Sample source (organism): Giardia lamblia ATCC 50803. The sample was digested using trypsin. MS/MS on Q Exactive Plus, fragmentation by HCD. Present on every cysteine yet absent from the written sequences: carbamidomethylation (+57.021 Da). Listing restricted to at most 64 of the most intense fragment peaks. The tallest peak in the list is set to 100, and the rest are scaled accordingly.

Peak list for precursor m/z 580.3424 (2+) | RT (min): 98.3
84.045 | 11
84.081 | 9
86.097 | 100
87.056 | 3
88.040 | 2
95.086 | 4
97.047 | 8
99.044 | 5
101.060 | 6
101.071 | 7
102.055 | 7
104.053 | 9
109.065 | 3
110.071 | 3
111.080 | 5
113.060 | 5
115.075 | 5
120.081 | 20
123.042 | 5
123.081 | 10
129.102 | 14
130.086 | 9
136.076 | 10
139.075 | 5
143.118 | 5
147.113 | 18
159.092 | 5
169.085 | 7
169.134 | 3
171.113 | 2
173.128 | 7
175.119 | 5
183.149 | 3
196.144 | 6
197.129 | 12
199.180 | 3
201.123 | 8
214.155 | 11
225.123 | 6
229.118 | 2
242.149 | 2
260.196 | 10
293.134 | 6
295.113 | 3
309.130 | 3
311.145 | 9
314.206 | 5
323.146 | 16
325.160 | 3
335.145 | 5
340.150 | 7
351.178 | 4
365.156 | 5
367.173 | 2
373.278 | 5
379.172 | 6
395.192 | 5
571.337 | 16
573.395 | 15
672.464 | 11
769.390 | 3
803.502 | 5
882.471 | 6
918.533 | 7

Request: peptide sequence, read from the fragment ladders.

A neutral mass of 1158.670 Da follows from the precursor at m/z 580.3424 with charge 2+.

From the C-terminus, the y series, with water plus one proton (19.018) as its origin:
y1 147.113: +128.095 = K
y2 260.196: +113.083 = L/I
y3 373.278: +113.082 = L/I
y5 573.395: +200.117 = a mass that would fit L/I + S, or T + V
y6 672.464: +99.069 = V
y7 803.502: +131.038 = M
y8 918.533: +115.031 = D
Step from the last y ion to MH+: 241.14 = a mass that would fit L/I + Q

Together the steps give {241.14}DMV{200.117}LLK, with each open stretch written as its mass. L = Leu or Ile.

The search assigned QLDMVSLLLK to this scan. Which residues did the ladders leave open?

QL weighs 241.143, for the gap of 241.14.
SL weighs 200.116, for the gap of 200.117.
The whole peptide comes to 1158.668 Da, against 1158.670 measured.

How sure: 0.99
Matched peaks: 147.113 -> y1; 260.196 -> y2; 373.278 -> y3; 573.395 -> y5; 672.464 -> y6; 803.502 -> y7; 918.533 -> y8; 242.149 -> b2; 129.102 -> y1-H2O; 130.086 -> y1-NH3; 225.123 -> b2-NH3; 340.150 -> b3-NH3; 769.390 -> b7-H2O; 882.471 -> b8-H2O; 101.071 -> a1; 214.155 -> a2; 571.337 -> precursor-H2O++; 173.128 -> int SL-CO; 201.123 -> int SL; 229.118 -> int LD; 314.206 -> int SLL; 84.045 -> imm(Q-NH3); 84.081 -> imm(K-NH3); 86.097 -> imm(L/I); 88.040 -> imm(D); 104.053 -> imm(M)